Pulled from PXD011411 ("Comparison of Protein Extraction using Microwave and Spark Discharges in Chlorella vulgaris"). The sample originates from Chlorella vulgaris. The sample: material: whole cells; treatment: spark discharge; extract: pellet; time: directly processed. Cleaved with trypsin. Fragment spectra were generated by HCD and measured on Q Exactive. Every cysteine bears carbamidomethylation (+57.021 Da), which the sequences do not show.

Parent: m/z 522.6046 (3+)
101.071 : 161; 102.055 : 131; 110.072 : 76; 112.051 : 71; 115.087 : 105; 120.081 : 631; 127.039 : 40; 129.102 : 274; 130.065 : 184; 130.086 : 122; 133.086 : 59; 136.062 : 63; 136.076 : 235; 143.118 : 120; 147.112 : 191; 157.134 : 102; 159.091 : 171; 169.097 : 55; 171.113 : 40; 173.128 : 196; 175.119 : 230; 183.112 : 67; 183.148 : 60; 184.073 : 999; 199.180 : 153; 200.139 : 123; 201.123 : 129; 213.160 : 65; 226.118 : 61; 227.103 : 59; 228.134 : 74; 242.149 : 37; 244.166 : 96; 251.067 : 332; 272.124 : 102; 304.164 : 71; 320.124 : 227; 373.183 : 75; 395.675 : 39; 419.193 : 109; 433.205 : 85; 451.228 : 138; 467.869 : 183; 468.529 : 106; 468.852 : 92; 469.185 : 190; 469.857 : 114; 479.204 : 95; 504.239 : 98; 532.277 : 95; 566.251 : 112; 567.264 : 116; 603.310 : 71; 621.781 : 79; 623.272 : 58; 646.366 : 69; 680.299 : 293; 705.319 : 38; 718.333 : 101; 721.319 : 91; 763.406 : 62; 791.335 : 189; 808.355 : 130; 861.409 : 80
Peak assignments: 175.119 -> y1 +R, 304.164 -> y2 +E, 451.228 -> y3 +F, 226.118 -> y3 2+, 566.251 -> y4 +D, 623.272 -> y5 +G, 680.299 -> y6 +G, 808.355 -> y7 +Q, 791.335 -> y7-NH3, 395.675 -> y7-H2O 2+, 718.333 -> y13-NH3 2+, 199.180 -> a2, 320.124 -> int(DGF), 419.193 -> int(DGFV), 433.205 -> int(IDGF), 101.071 -> immonium Q, 102.055 -> immonium E, 120.081 -> immonium F
Proposed peptides: {"IIDGFVLQGGDFER": "confident, 99%"}
Mods: none
Precursor mass error: +2.2 ppm
Share of listed intensity explained: 33%
Bonds covered: 7 of 13
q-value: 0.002
Protein match: Peptidyl-prolyl cis-trans isomerase (D9Q98_000677, A0A9D4TYV6)
Species: Chlorella vulgaris
Order not shown by the fragments: I1-L7